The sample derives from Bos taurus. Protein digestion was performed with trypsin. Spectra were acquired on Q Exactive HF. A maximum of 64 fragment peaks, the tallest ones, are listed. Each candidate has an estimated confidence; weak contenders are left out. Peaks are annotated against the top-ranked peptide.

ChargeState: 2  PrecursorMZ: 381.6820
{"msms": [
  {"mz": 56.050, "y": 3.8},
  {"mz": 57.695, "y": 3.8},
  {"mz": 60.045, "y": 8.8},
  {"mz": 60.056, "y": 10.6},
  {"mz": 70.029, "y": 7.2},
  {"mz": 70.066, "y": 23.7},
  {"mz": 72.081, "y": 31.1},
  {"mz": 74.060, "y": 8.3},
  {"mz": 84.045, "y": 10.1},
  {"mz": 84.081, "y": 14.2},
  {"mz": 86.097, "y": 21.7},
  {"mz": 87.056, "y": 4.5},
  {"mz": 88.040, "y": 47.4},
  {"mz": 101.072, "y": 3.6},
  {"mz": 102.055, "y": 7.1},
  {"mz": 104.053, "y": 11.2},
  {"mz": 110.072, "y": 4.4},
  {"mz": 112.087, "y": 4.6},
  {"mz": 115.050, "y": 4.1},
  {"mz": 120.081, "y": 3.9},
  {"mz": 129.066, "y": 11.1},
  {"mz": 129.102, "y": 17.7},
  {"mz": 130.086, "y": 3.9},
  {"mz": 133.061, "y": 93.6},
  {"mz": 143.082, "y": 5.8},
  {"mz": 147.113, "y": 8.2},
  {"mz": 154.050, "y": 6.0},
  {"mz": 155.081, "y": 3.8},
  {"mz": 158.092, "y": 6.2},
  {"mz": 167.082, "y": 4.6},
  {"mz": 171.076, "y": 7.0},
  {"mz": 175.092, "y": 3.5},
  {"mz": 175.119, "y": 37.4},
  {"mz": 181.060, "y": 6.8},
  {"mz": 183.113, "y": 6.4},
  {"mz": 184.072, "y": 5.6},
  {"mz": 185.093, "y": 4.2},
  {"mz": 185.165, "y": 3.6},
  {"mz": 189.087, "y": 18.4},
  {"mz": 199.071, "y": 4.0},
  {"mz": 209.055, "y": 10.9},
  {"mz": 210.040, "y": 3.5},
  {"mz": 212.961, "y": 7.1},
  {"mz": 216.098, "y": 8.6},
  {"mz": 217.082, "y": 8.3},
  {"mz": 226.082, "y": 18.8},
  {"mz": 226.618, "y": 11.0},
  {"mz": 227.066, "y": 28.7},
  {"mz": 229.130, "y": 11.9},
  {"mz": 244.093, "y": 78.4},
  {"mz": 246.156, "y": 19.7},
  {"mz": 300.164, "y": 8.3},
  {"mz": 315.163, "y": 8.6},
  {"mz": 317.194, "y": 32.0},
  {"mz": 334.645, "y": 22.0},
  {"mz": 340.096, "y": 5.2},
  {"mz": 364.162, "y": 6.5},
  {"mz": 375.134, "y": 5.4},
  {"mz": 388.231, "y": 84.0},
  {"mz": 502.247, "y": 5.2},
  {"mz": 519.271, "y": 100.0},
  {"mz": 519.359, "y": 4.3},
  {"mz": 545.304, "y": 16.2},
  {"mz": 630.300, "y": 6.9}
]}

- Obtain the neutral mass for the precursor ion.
  Applying (m/z − 1.00728) × 2 yields 761.349 Da.

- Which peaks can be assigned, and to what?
  175.119 y1 +R; 246.156 y2 +A; 317.194 y3 +A; 388.231 y4 +A; 519.271 y5 +M; 244.093 b2 +DQ; 375.134 b3 +M; 158.092 y1-NH3; 229.130 y2-NH3; 300.164 y3-NH3; 502.247 y5-NH3; 630.300 y6-NH3; 226.082 b2-H2O; 227.066 b2-NH3; 88.040 a1; 216.098 a2; 143.082 AA internal; 84.045 immonium Q-NH3; 101.072 immonium Q; 104.053 immonium M; 112.087 immonium R-NH3

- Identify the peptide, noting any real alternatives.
  DQMAAAR
ID confidence: secure

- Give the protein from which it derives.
  Catenin alpha-1 (CTNNA1, Q3MHM6), residues 205 to 211.

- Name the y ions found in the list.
  y1, y2, y3, y4 and y5.